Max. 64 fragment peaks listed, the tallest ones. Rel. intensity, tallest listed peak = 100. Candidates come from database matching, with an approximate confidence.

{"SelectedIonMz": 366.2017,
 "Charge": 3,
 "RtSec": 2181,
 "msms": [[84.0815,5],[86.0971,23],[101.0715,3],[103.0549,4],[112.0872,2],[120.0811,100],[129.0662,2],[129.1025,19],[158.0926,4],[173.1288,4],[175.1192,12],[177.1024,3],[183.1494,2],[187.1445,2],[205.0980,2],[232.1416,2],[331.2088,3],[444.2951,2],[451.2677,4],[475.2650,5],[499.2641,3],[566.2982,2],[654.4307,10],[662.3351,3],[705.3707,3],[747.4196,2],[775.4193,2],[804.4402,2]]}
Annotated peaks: y1 175.1192, y3 451.2677, y4 566.2982, y8++ 475.2650, b2 205.0980, y1-NH3 158.0926, y5-NH3 705.3707, y6-NH3 804.4402, a2 177.1024, internal GA-CO 101.0715, internal GA 129.0662, imm(L/I) 86.0971, imm(R-NH3) 112.0872, imm(F) 120.0811
Interpretation: FGAVRDYLR
How sure: high, 99%
Chemical formula: C50H77N15O13
Intensity explained: 72%
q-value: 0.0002
Neutral mass: 1095.583 Da
Order not shown by the fragments: A3-R5, Y7-L8

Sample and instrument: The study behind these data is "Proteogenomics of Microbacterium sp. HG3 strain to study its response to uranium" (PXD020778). The sample was sourced from Microbacterium sp. Sample conditions: strain: HG3. The proteins had been digested by trypsin. Recorded on Q Exactive HF.